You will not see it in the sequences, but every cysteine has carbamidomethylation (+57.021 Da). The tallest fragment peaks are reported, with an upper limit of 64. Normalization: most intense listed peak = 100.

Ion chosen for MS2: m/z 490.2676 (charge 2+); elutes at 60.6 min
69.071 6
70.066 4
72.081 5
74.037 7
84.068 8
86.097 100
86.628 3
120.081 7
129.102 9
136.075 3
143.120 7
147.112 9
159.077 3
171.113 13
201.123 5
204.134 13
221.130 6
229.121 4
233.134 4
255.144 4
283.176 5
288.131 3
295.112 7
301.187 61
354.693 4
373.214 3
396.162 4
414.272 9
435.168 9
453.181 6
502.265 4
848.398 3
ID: IGTFM(ox)IPGK
Conf.: high
Modified residues: oxidation on M5 | Molecular formula: C45H74N10O12S | Calculated monoisotopic mass: 978.5208 Da | Matched intensity: 78% | Bond coverage: 6 of 8 | Source protein: Sugar ABC transporter, sugar-binding protein (rafE, A0A0H2ZPT8) | Location: 288-296 | Organism: Streptococcus pneumoniae | Order not fixed by the main ion series: I1-G2, F4-M5
Ions assigned:
ion	m/z
imm(P)	70.066
imm(L/I)	86.097
imm(F)	120.081
y1-H2O	129.102
a2	143.120
y1	147.112
int GT	159.077
b2	171.113
y2	204.134
y3-H2O	283.176
int FM(ox)	295.112
y3	301.187
y6++	354.693
int TFM(ox)	396.162
y4	414.272
int GTFM(ox)	453.181
b5-CH4SO	502.265

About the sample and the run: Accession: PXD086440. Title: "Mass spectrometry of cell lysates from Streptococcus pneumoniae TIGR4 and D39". Species listed for the study: Streptococcus pneumoniae TIGR4 and Streptococcus pneumoniae D39. Recorded for this sample: strain: TIGR4; genotype: wild type; material: cell lysate; extract: size-exclusion fractions 4-5, >10 kDa, SDS-PAGE band. Protease: trypsin. Note that the instrument was Q Exactive HF.